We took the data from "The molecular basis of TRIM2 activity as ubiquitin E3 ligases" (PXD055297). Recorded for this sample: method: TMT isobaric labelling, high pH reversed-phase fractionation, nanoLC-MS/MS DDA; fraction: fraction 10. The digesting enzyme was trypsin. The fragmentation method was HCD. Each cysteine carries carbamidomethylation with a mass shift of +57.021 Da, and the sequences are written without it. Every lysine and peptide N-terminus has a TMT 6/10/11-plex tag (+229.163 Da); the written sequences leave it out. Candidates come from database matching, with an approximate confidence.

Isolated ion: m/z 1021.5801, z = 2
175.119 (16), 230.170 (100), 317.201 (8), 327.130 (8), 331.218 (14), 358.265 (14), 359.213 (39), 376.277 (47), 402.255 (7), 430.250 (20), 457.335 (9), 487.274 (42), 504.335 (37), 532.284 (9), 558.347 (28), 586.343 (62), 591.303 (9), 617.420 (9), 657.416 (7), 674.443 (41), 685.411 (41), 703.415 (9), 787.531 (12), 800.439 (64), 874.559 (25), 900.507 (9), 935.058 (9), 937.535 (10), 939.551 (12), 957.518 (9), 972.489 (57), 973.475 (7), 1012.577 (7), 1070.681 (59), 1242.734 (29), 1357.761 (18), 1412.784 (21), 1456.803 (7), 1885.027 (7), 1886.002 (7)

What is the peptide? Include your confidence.
EAGVVN[+0.9840]GDPVSLGIQK
Confidence: 99%
Alternatives: n/a

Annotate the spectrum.
230.170: tag ion, 331.218: a1, 358.265: y1-H2O, 359.213: b1, 376.277: y1, 402.255: a2, 430.250: b2, 487.274: b3, 504.335: y2, 558.347: a4, 586.343: b4, 617.420: y3, 657.416: y4-NH3, 674.443: y4, 685.411: b5, 787.531: y5, 800.439: b6, 874.559: y6, 972.489: b8, 1012.577: precursor-H2O++, 1070.681: y8, 1242.734: y10, 1357.761: y11

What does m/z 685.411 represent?
The peak at m/z 685.411 comes from b5, that is, the first 5 residues (EAGVV), charge 1+.